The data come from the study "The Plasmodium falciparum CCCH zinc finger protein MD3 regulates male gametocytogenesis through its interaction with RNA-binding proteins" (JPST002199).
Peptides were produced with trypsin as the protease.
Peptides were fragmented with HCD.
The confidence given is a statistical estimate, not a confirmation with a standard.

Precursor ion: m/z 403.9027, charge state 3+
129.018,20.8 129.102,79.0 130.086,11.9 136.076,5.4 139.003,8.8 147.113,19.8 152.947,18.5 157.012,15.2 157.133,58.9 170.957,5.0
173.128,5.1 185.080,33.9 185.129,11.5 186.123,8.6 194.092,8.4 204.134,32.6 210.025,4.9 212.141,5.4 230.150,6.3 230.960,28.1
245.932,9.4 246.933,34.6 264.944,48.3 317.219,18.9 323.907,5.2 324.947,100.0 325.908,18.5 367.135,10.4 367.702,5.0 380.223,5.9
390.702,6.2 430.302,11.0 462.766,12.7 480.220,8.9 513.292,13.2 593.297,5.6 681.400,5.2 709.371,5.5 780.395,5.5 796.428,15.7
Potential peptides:
1. ALTKDNHLLGK | confident
Modifications: none
Molecular formula: C53H92N16O16
Explained intensity: 46%
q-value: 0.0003
Marked peaks: y1-H2O+ at 129.102; y1-NH3+ at 130.086; y1+ at 147.113; a2+ at 157.133; b2+ at 185.129; y2-H2O+ at 186.123; y2+ at 204.134; y3+ at 317.219; internal DNH at 367.135; y10+++ at 380.223; b7++ at 390.702; y4+ at 430.302; y8++ at 462.766; internal DNHL at 480.220; y9++ at 513.292; y6+ at 681.400; b7+ at 780.395; y7+ at 796.428